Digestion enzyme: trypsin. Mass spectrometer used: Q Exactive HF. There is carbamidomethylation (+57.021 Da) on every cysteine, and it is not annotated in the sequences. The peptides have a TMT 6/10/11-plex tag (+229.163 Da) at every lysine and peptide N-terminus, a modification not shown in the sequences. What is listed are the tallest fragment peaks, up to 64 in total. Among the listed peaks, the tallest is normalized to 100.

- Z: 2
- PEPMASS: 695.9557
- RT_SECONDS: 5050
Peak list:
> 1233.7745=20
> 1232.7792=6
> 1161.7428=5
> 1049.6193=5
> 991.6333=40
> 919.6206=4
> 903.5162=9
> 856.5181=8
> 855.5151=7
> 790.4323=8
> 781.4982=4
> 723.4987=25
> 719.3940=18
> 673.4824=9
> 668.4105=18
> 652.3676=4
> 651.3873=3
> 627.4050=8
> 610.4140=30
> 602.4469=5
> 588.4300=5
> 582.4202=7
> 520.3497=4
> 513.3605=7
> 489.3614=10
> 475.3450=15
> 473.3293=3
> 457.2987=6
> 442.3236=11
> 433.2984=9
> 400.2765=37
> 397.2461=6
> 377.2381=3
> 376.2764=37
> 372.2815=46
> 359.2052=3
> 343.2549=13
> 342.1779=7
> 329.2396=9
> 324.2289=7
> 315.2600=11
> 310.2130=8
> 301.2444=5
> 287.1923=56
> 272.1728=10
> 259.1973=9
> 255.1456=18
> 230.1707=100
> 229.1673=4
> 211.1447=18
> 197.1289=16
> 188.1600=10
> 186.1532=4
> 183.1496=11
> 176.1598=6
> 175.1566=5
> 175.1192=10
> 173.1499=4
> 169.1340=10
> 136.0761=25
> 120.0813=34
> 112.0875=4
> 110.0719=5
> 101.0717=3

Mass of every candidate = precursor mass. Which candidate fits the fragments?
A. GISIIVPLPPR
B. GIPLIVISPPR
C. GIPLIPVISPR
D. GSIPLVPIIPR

Option C. In terms of matched b and y ions, the counts are 5 for A, 9 for B, 11 for C and 3 for D.

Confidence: 0.99
Peak annotations:
y1 175.1192
y2 272.1728
y3 359.2052
y6 668.4105
y7 781.4982
y9 991.6333
b1 287.1923
b2 400.2765
b4 610.4140
b5 723.4987
b7 919.6206
y2-NH3 255.1456
y3-NH3 342.1779
y6-NH3 651.3873
a1 259.1973
a2 372.2815
a4 582.4202
int IPV 310.2130
int IPL 324.2289
int PVIS 397.2461
int PLIPV 520.3497
R-NH3 immonium 112.0875
tag ion 230.1707